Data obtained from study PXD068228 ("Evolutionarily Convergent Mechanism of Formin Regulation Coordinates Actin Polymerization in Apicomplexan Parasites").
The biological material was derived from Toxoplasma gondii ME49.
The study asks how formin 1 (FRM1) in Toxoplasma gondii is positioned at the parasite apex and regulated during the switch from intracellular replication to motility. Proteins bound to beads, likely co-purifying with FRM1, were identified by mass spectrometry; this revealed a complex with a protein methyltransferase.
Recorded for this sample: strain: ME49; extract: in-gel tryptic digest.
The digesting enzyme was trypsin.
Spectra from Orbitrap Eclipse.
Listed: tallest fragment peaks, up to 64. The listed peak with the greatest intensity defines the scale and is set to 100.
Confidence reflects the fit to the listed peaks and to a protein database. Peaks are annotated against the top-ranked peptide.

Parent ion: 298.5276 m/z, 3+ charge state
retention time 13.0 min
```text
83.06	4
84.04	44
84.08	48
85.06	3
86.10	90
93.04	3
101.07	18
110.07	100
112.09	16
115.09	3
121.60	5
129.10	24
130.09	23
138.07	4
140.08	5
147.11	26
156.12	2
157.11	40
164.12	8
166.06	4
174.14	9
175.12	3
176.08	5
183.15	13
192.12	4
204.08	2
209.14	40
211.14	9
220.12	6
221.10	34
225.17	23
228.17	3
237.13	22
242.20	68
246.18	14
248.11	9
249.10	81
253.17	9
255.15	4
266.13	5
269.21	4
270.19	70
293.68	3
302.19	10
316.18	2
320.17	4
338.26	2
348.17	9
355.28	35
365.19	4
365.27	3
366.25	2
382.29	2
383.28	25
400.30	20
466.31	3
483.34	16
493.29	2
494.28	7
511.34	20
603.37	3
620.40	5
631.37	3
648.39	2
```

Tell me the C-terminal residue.
K, lysine.

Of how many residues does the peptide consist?
7 amino acid residues.

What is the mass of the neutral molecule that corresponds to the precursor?
Mass (neutral) 892.561 Da, computed as (m/z − 1.00728) × 3.

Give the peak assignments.
110.07: imm(H)
86.10: imm(L/I)
270.19: b2
242.20: a2
84.08: imm(K-NH3)
84.04: imm(Q-NH3)
209.14: HV-CO internal
355.28: a3
147.11: y1
383.28: b3
129.10: y1-H2O
130.09: y1-NH3
237.13: HV internal
511.34: b4
101.07: imm(Q)
112.09: imm(R-NH3)
483.34: a4
246.18: y2
253.17: b2-NH3
494.28: y4-NH3
266.13: QH internal
620.40: a5
192.12: y3^2+
365.19: QHV internal
228.17: y2-H2O
631.37: b5-NH3
365.27: b3-H2O
366.25: b3-NH3
493.29: y4-H2O
316.18: b5-NH3^2+
648.39: b5

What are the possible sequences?
RLLQHVK, probability 95%

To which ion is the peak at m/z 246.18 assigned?
m/z 246.18 is y2: the last 2 residues (VK), charge 1+.

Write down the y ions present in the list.
y1, y2 and y3.

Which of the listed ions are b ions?
b2, b3, b4 and b5.